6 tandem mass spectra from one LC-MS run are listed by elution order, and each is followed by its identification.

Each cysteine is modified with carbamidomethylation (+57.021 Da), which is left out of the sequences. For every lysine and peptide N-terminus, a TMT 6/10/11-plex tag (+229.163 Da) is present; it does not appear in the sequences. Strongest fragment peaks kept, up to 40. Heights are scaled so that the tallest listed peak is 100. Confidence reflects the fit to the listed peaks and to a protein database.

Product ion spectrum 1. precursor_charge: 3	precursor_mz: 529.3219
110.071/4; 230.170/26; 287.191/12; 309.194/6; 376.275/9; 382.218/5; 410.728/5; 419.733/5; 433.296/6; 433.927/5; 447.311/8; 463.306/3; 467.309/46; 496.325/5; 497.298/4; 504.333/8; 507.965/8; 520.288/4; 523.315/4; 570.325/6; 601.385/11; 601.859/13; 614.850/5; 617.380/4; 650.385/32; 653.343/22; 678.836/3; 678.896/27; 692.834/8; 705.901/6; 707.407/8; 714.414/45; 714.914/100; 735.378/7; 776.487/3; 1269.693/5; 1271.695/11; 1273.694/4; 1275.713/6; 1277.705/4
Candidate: GPPGDKEAK
Match probability: 99%
Matched intensity: 37%
Bonds covered: 5 of 8
Species: Felis catus
Residues whose order the peaks leave open: P3-D5, K6-E7
Marked peaks: 230.17 whole tag, 287.19 b1, 376.28 y1, 433.93 y8 3+, 447.31 y2, 467.31 y4 2+, 523.32 p-H2O 3+, 570.33 b7 2+, 601.86 y7 2+, 650.39 y8 2+, 653.34 b5

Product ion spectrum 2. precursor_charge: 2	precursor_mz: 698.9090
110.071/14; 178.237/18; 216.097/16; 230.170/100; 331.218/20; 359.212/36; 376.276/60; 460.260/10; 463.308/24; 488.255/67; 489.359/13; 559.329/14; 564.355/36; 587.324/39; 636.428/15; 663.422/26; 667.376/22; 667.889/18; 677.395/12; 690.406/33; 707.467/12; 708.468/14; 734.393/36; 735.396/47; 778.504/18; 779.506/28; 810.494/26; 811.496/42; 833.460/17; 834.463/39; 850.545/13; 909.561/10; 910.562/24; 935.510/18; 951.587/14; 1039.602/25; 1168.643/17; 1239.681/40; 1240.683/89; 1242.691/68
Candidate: EEVFVTSK
Match probability: 99%
Matched intensity: 44%
Bonds covered: 7 of 7
Species: Felis catus
Residues whose order the peaks leave open: none
Marked peaks: 230.17 whole tag, 331.22 a1, 359.21 b1, 376.28 y1, 460.26 a2, 463.31 y2, 488.26 b2, 559.33 a3, 564.36 y3, 587.32 b3, 663.42 y4, 734.39 b4, 810.49 y5, 833.46 b5, 909.56 y6

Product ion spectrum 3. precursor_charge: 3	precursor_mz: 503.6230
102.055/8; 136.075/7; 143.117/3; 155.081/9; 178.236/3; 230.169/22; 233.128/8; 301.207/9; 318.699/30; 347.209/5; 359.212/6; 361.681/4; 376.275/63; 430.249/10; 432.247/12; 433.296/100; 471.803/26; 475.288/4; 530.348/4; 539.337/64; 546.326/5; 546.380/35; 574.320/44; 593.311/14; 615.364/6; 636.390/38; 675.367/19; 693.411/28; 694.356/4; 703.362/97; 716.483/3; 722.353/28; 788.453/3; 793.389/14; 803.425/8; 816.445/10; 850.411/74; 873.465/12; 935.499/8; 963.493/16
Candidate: AMAAELGPYK
Match probability: 99%
Matched intensity: 57%
Bonds covered: 8 of 9
Residues whose order the peaks leave open: none
Marked peaks: 102.06 imm(E), 136.08 imm(Y), 155.08 internal-GP, 230.17 whole tag, 301.21 b1, 318.70 y3 2+, 347.21 y4 2+, 376.28 y1, 432.25 b2, 475.29 a3, 539.34 y2, 546.33 a4, 574.32 b4, 636.39 y3, 675.37 a5, 693.41 y4, 703.36 b5, 788.45 a6, 816.45 b6, 873.47 b7
Likely interfering peptide: EAYEAGLIGK/3 at m/z 503.63, with 430.25 b2, 433.30 y2, 546.38 y3, 593.31 b3, 716.48 y5, 722.35 b4, 793.39 b5, 850.41 b6, 963.49 b7

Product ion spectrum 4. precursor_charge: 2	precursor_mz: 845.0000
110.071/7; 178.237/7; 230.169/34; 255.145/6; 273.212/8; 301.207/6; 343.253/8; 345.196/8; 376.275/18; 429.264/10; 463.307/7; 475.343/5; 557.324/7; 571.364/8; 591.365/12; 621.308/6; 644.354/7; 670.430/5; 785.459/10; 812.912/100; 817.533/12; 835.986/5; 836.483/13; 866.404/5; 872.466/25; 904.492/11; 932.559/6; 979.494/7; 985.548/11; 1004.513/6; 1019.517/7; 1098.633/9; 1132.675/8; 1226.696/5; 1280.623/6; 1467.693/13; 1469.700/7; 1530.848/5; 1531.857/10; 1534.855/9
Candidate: AQQSLDLIQSK
Match probability: 99%
Matched intensity: 45%
Bonds covered: 10 of 10
Species: Felis catus
Residues whose order the peaks leave open: none
Marked peaks: 230.17 whole tag, 273.21 a1, 301.21 b1, 376.28 y1, 429.26 b2, 463.31 y2, 557.32 b3, 591.37 y3, 644.35 b4, 817.53 y5, 835.99 p-H2O 2+, 836.48 p-NH3 2+, 872.47 b6, 932.56 y6, 985.55 b7, 1098.63 b8, 1132.68 y8, 1226.70 b9

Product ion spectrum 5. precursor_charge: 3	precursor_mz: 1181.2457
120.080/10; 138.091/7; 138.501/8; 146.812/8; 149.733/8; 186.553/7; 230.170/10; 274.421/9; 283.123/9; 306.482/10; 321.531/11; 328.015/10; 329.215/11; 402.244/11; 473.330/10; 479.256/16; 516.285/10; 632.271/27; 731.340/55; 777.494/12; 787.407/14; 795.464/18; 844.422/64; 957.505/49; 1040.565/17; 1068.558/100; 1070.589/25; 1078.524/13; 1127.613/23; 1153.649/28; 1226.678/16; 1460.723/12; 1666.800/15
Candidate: DGDDVIIIGVFTAESDPAYQQYQEAANNLR
Match probability: 90%
Matched intensity: 50%
Bonds covered: 11 of 29
Species: Felis catus
Residues whose order the peaks leave open: D1-D4, F11-Q21, Y22-Q23, E24-A26, N28-R30
Marked peaks: 120.08 imm(F), 230.17 whole tag, 402.24 y3, 516.29 y4, 632.27 b4, 731.34 b5, 787.41 y7, 844.42 b6, 957.51 b7, 1070.59 b8, 1078.52 y9, 1127.61 b9, 1226.68 b10

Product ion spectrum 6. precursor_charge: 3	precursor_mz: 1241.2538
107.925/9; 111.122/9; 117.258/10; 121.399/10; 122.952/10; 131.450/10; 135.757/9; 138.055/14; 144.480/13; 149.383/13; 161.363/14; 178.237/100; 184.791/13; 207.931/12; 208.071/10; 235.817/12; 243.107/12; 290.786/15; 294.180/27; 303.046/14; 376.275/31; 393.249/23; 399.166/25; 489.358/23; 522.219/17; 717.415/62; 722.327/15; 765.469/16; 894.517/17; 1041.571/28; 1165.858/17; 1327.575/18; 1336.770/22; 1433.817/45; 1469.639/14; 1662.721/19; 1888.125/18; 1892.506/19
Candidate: ESEM[Oxidation]CSSSIYNQNDPWDPPVVFEEFLK
Match probability: 90%
Matched intensity: 46%
Bonds covered: 8 of 26
Species: Felis catus
Residues whose order the peaks leave open: E1-M4, C5-D17, P19-V21, E24-F25
Marked peaks: 294.18 internal-PPV, 376.28 y1, 393.25 internal-PPVV, 399.17 internal-DPW, 489.36 y2, 717.42 y10 2+, 722.33 b4, 765.47 y4, 894.52 y5, 1041.57 y6, 1336.77 y9, 1433.82 y10, 1469.64 b11-CH4SO

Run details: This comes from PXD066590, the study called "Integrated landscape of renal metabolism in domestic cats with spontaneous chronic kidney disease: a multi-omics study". The sample originates from Felis catus. Proteins were cut into peptides with trypsin. Which instrument? Orbitrap Fusion Lumos.